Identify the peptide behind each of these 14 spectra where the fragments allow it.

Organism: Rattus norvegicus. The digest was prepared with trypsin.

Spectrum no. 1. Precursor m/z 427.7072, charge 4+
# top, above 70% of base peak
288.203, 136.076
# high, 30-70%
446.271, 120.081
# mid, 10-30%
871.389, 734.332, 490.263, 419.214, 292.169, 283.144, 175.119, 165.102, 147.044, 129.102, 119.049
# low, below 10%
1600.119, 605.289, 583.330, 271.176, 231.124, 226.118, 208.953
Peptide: YFQGVNKHEDSDIR - 90%
Molecular formula: C74H110N22O25
Cleavages seen: 6 of 13
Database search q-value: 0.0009
Peak identities: y1 175.119, y2 288.203, y4 490.263, y5 605.289, y6 734.332, y7 871.389, b7(2+) 419.214, y2-NH3 271.176, a2 283.144, F immonium 120.081, Y immonium 136.076

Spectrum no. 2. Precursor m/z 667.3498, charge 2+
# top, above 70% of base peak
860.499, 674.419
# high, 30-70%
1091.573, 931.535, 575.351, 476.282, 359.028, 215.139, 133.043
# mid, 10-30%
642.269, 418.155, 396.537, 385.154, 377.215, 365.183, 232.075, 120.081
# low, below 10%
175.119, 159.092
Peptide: EIC[Carbamidomethyl]AWVVVTTR - 99%
Molecular formula: C59H96N16O17S
Cleavages seen: 8 of 10
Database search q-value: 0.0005
Peak identities: y1 175.119, y3 377.215, y4 476.282, y5 575.351, y6 674.419, y7 860.499, y8 931.535, y9 1091.573, b3-H2O 385.154, b5-H2O 642.269, a2 215.139, int. C[Carbamidomethyl]A 232.075, int. C[Carbamidomethyl]AW 418.155, C(cam) immonium 133.043, W immonium 159.092

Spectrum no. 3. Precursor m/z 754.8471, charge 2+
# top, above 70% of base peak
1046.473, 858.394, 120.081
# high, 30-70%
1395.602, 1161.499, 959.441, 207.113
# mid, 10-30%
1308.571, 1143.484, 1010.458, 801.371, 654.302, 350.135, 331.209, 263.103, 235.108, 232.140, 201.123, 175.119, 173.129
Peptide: ISFDSTGFC[Carbamidomethyl]YVGR - 99%
Molecular formula: C67H97N17O21S
Cleavages seen: 11 of 12
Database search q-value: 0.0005
Peak identities: y1 175.119, y2 232.140, y3 331.209, y5 654.302, y6 801.371, y7 858.394, y8 959.441, y9 1046.473, y10 1161.499, y11 1308.571, y12 1395.602, b2 201.123, y10-H2O 1143.484, a2 173.129, int. SF-CO 207.113, int. SF 235.108, int. FD 263.103, int. SFD 350.135, F immonium 120.081

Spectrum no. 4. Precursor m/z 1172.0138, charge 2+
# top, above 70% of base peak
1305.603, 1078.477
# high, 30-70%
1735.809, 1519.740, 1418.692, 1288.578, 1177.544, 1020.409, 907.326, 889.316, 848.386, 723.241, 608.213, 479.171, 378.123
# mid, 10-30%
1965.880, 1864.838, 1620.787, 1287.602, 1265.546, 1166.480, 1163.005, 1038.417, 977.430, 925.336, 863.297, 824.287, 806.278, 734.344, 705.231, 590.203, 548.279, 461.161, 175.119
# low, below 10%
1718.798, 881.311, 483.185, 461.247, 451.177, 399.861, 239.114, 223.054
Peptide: C[Pyro-carbamidomethyl]PHTEDTTIQVTENGESSQAR - 70%
Peak identities: y1 175.119, y4 461.247, y5 548.279, y7 734.344, y8 848.386, y9 977.430, y10 1078.477, y11 1177.544, y12 1305.603, y13 1418.692, y14 1519.740, y15 1620.787, y16 1735.809, y17 1864.838, b3 378.123, b4 479.171, b5 608.213, b6 723.241, b7 824.287, b8 925.336, b9 1038.417, b10 1166.480, b11 1265.546, y12-H2O 1287.602, y12-NH3 1288.578, y16-NH3 1718.798, b2-H2O 223.054, b4-H2O 461.161, b5-H2O 590.203, b6-H2O 705.231, b7-H2O 806.278, b8-H2O 907.326, b9-H2O 1020.409, a4 451.177, prec-H2O(2+) 1163.005, int. HT 239.114, int. HTED 483.185

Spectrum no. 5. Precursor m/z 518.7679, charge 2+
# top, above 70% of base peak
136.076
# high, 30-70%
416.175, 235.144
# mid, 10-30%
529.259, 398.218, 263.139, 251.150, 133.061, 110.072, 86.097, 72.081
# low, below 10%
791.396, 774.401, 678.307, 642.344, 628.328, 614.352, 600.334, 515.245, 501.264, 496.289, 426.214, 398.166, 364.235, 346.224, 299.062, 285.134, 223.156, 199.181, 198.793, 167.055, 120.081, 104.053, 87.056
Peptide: YVMFHLIN - 65%
Peak identities: y1 133.061, y4 496.289, y6 774.401, b2 263.139, b5 678.307, b6 791.396, a2 235.144, int. HL-CO 223.156, int. HL 251.150, int. FH 285.134, int. HLI 364.235, int. FHL 398.218, int. MFH 416.175, int. VMFH 515.245, int. MFHL 529.259, V immonium 72.081, L/I immonium 86.097, N immonium 87.056, M immonium 104.053, H immonium 110.072, F immonium 120.081, Y immonium 136.076

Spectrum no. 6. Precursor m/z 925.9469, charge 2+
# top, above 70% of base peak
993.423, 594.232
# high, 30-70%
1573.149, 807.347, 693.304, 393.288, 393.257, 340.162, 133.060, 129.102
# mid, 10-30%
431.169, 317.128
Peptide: [Carbamidomethyl]-VC[Carbamidomethyl]NYVNWIQQTIAAN - 90%
Molecular formula: C81H123N23O25S
Cleavages seen: 7 of 14
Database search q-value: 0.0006
Peak identities: y1 133.060, b2 317.128, b3 431.169, b4 594.232, b5 693.304, b6 807.347, b7 993.423, a1 129.102

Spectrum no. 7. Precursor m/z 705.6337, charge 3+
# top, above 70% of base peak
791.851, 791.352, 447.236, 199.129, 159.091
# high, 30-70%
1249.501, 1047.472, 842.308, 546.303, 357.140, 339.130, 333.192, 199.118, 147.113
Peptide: QSSAC[Carbamidomethyl]PNDAHEEQDVNWK - 90%
Molecular formula: C86H127N27O34S
Cleavages seen: 6 of 17
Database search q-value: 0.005
Peak identities: y1 147.113, y2 333.192, y3 447.236, y4 546.303, y8 1047.472, y13(2+) 791.352, b4-NH3 357.140, b8-H2O 842.308, W immonium 159.091, y13(2+) M+1 791.851

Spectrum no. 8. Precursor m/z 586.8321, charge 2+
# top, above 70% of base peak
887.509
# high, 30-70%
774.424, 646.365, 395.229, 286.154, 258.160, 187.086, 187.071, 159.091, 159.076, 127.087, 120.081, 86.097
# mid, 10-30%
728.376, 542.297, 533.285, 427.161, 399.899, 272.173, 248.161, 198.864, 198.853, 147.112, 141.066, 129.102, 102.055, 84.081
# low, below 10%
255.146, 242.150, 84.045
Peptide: VWLQINFPR - 99%
Molecular formula: C57H85N15O12
Cleavages seen: 5 of 8
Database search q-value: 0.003
Peak identities: y2 272.173, y4 533.285, y5 646.365, y6 774.424, y7 887.509, b2 286.154, y2-NH3 255.146, a2 258.160, int. LQ 242.150, Q-NH3 immonium 84.045, L/I immonium 86.097, F immonium 120.081, W immonium 159.091

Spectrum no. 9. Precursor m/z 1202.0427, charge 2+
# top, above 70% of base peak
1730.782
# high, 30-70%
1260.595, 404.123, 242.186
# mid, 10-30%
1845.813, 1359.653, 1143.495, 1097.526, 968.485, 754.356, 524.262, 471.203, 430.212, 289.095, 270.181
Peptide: [Carbamidomethyl]-LVC[Carbamidomethyl]QDPC[Carbamidomethyl]NVYETLTEYWR - 70%
Peak identities: y3 524.262, y5 754.356, y7 968.485, y8 1097.526, y9 1260.595, y10 1359.653, y13 1730.782, y14 1845.813, b2 270.181, b3 430.212, b9 1143.495, a2 242.186, int. C[Carbamidomethyl]Q 289.095, int. C[Carbamidomethyl]QD 404.123, int. PC[Carbamidomethyl]NV 471.203

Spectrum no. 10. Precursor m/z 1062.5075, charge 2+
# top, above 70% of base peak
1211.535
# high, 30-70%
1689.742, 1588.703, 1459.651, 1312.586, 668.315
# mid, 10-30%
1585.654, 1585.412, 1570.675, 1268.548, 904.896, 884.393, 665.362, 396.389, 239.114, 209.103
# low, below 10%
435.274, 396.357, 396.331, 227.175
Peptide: ILAHTEFTPTETDVYAC[Carbamidomethyl]R - 90%
Molecular formula: C93H142N24O31S
Cleavages seen: 8 of 17
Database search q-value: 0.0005
Peak identities: y5 668.315, y7 884.393, y10 1211.535, y11 1312.586, y12 1459.651, y13 1588.703, y14 1689.742, b2 227.175, b4 435.274, b6 665.362, y13-H2O 1570.675, y15-H2O(2+) 904.896, int. AH 209.103, int. HT 239.114

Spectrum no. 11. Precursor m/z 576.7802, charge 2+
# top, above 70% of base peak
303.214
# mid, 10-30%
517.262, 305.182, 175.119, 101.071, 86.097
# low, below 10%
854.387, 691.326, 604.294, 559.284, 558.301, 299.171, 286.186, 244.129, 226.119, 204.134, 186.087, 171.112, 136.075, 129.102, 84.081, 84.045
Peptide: no confident match

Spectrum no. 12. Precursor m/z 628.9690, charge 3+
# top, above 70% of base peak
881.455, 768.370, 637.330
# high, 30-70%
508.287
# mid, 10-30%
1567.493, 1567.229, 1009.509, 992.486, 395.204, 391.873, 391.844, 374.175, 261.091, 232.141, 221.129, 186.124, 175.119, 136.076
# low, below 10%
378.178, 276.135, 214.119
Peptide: NVNNGETFQLMELYGR - 99%
Molecular formula: C81H125N23O27S
Cleavages seen: 9 of 15
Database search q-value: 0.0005
Peak identities: y1 175.119, y2 232.141, y3 395.204, y4 508.287, y5 637.330, y6 768.370, y7 881.455, y8 1009.509, b2 214.119, y3-NH3 378.178, y8-NH3 992.486, a2 186.124, int. ME 261.091, int. FQ 276.135, int. LME 374.175, Y immonium 136.076

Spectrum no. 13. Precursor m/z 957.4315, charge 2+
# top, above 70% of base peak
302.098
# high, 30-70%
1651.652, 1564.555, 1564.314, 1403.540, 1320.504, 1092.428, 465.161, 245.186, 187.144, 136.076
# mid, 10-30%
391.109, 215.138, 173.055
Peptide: DGEYFVEHDGGNTFTIL - 90%
Molecular formula: C86H120N20O30
Cleavages seen: 6 of 16
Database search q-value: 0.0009
Peak identities: y2 245.186, b2 173.055, b3 302.098, b4 465.161, b9 1092.428, b12 1320.504, b13-H2O 1403.540, b15-H2O 1651.652, int. TI-CO 187.144, int. TI 215.138, Y immonium 136.076

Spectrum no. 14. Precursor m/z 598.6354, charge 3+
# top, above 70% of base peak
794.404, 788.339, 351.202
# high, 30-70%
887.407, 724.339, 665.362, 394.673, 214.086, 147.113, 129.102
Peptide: FM[Oxidation]QHIDVLENSLGFK - 90%
Molecular formula: C81H124N20O24S
Cleavages seen: 6 of 14
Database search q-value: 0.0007
Peak identities: y1 147.113, y3 351.202, y6 665.362, y7 794.404, b6 788.339, b6(2+) 394.673, b7 887.407, y1-H2O 129.102, b6-CH4SO 724.339